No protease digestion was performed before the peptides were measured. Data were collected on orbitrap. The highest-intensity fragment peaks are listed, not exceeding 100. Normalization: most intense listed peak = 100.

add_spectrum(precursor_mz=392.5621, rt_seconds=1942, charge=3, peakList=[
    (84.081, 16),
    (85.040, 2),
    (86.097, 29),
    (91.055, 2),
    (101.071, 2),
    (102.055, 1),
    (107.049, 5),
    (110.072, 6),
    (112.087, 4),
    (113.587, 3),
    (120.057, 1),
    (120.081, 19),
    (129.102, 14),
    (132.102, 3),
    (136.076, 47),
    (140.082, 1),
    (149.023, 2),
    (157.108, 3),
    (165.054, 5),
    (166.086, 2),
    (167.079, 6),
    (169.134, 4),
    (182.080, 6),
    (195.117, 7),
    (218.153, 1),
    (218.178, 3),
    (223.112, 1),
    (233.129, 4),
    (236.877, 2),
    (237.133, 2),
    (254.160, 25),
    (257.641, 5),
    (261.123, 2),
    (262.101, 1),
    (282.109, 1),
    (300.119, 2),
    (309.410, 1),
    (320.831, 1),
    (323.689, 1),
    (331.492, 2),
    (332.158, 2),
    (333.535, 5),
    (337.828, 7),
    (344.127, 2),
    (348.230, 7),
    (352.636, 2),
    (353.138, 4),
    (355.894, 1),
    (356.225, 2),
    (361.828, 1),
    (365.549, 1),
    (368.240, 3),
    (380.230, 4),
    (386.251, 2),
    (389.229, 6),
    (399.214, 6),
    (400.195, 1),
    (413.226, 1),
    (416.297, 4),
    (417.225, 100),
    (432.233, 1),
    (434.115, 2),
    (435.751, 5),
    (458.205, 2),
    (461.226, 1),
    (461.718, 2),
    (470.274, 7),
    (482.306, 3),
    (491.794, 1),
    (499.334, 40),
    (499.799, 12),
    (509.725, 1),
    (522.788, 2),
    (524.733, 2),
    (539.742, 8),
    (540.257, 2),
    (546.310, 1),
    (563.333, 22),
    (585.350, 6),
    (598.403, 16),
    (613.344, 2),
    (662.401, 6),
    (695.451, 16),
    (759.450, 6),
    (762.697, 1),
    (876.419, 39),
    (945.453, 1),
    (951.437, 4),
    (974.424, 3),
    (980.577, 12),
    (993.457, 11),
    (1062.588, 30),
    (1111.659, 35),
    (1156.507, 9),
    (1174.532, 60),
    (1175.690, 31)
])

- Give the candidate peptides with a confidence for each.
  RPYPVM[Oxidation]RKI 99%

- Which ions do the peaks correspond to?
  417.225: b3, 136.076: Y immonium, 499.334: y4-CH4SO, 86.097: L/I immonium, 254.160: b2, 563.333: y4, 598.403: y5-CH4SO, 695.451: y6-CH4SO, 84.081: K-NH3 immonium, 980.577: b8-CH4SO, 348.230: y6-CH4SO++, 662.401: y5, 759.450: y6, 399.214: b3-H2O, 585.350: a5, 389.229: a3, 257.641: b4++, 112.087: R-NH3 immonium, 416.297: y3, 380.230: y6++, 132.102: y1, 613.344: b5, 522.788: b8++, 237.133: b2-NH3, 546.310: y4-NH3, 400.195: b3-NH3